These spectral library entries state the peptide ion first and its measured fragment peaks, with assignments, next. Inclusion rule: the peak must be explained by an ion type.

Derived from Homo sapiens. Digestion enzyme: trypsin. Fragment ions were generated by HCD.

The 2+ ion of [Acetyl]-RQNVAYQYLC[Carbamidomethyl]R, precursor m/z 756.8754
- (136.076 31%) imm(Y)
- (370.174 38%) y5^2
- (441.211 33%) b3
- (522.269 15%) b4-H2O
- (523.254 43%) b4-NH3
- (540.278 100%) b4
- (611.317 17%) b5
- (747.875 34%) precursor-H2O^2
- (748.372 37%) precursor-NH3^2
- (902.443 83%) b7
- (1072.535 84%) y8
- (1186.584 68%) y9
Probability: 90%

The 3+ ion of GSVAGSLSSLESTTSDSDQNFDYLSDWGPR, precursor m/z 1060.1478
- (120.082 6%) imm(F)
- (136.077 8%) imm(Y)
- (159.093 4%) imm(W)
- (175.121 9%) y1
- (201.125 4%) int(SL)
- (203.068 5%) int(SD)
- (216.100 2%) int(AGS)
- (226.121 26%) b3-H2O
- (234.126 4%) int(NF-CO)
- (243.111 3%) int(QN)
- (244.095 5%) int(DQ)
- (244.132 16%) b3
- (255.147 5%) y2-NH3
- (262.121 5%) int(NF)
- (272.174 28%) y2
- (287.174 4%) a4
- (297.158 7%) b4-H2O
- (312.167 5%) y3-NH3
- (315.169 11%) b4
- (329.196 72%) y3
- (331.129 3%) int(SDQ)
- (354.181 5%) b5-H2O
- (358.140 3%) int(DQN)
- (372.194 3%) b5
- (377.148 4%) int(NFD)
- (417.202 3%) int(SSLE)
- (426.169 3%) int(FDY)
- (441.212 10%) b6-H2O
- (459.223 4%) b6
- (498.247 4%) y4-NH3
- (505.207 3%) int(DQNF)
- (515.278 86%) y4
- (544.314 3%) a7
- (554.299 17%) b7-H2O
- (572.309 6%) b7
- (630.305 31%) y5
- (641.331 9%) b8-H2O
- (659.341 5%) b8
- (717.338 100%) y6
- (728.365 5%) b9-H2O
- (740.342 3%) y12-H2O^2
- (746.381 3%) b9
- (812.407 3%) y7-H2O
- (830.422 61%) y7
- (841.451 8%) b10-H2O
- (859.462 3%) b10
- (970.494 8%) b11-H2O
- (988.507 5%) b11
- (993.490 46%) y8
- (1090.508 3%) y9-H2O
- (1108.516 61%) y9
- (1255.587 27%) y10
- (1352.596 4%) y11-NH3
- (1369.631 17%) y11
- (1480.669 5%) y12-NH3
- (1497.693 3%) y12
- (1612.719 3%) y13
- (1699.756 3%) y14
Probability: 99%

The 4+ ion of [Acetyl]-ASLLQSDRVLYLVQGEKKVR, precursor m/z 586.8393
- (114.056 6%) b1
- (136.076 11%) imm(Y)
- (173.129 22%) int(SL-CO)
- (175.120 8%) y1
- (183.076 4%) b2-H2O
- (201.088 13%) b2
- (201.124 12%) int(SL)
- (242.151 4%) int(LQ)
- (249.160 3%) int(LY-CO)
- (277.155 3%) int(LY)
- (286.177 7%) a3
- (296.161 22%) b3-H2O
- (314.172 21%) b3
- (358.725 3%) y6^2
- (402.284 4%) y3
- (413.749 7%) y7-H2O^2
- (414.241 7%) y7-NH3^2
- (422.758 6%) y7^2
- (427.258 5%) b4
- (457.240 2%) b8^2
- (472.289 15%) y8^2
- (528.831 9%) y9^2
- (529.998 3%) y13^3
- (530.381 4%) y4
- (568.338 4%) y14^3
- (568.672 5%) y14^3 iso1
- (582.346 4%) precursor-H2O^4
- (582.589 10%) precursor-NH3^4
- (582.841 5%) precursor-NH3^4 iso1
- (597.349 24%) y15^3
- (610.364 20%) y10^2
- (640.036 64%) y16^3
- (659.426 5%) y5
- (666.902 5%) y11^2
- (677.731 100%) y17^3
- (715.426 20%) y18^3
- (716.441 36%) y6
- (744.437 31%) y19^3
- (826.491 2%) y7-H2O
- (827.481 4%) y7-NH3
- (844.503 30%) y7
- (895.525 6%) y15^2
- (913.476 3%) b8
- (943.570 13%) y8
- (959.545 5%) y16^2
- (1012.552 8%) b9
Probability: 99%

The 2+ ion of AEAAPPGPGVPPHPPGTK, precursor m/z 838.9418
- (110.071 18%) imm(H)
- (129.102 33%) y1-H2O
- (130.086 4%) y1-NH3
- (141.102 6%) int(AP-CO)
- (147.113 14%) y1
- (155.080 2%) int(PG)
- (169.097 4%) int(AP)
- (173.092 4%) a2
- (195.112 4%) int(PP)
- (201.087 41%) b2
- (212.104 3%) int(GPG)
- (252.133 13%) int(PPG)
- (272.124 41%) b3
- (309.154 3%) int(PGPG)
- (315.166 5%) a4
- (343.161 6%) b4
- (353.180 4%) int(PPGT)
- (369.175 6%) int(EAAP)
- (402.236 22%) y4
- (408.222 15%) int(PGPGV)
- (481.279 25%) y5-H2O
- (499.288 98%) y5
- (505.277 31%) int(PPGPGV)
- (618.341 4%) y6-H2O
- (636.346 13%) y6
- (658.855 4%) y14-H2O^2
- (667.865 100%) y14^2
- (733.399 4%) y7
- (812.436 4%) y8-H2O
- (830.452 65%) y8
- (1237.678 23%) y13
Probability: 99%

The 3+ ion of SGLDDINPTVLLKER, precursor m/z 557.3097
- (102.055 15%) imm(E)
- (117.066 17%) a2
- (145.061 25%) b2
- (158.092 4%) y1-NH3
- (175.119 54%) y1
- (240.134 4%) b3-H2O
- (258.145 11%) b3
- (280.165 4%) int(PTV-H2O)
- (286.141 3%) int(GLD)
- (298.176 8%) int(PTV)
- (304.161 11%) y2
- (344.144 22%) int(LDD)
- (373.172 5%) b4
- (411.260 3%) int(PTVL)
- (432.255 18%) y3
- (478.301 31%) y8^2
- (488.195 4%) b5
- (535.319 5%) y9^2
- (545.340 22%) y4
- (658.424 56%) y5
- (757.492 32%) y6
- (858.538 22%) y7
- (938.571 8%) y8-NH3
- (955.592 100%) y8
- (1052.604 4%) y9-NH3
- (1069.636 26%) y9
Probability: 99%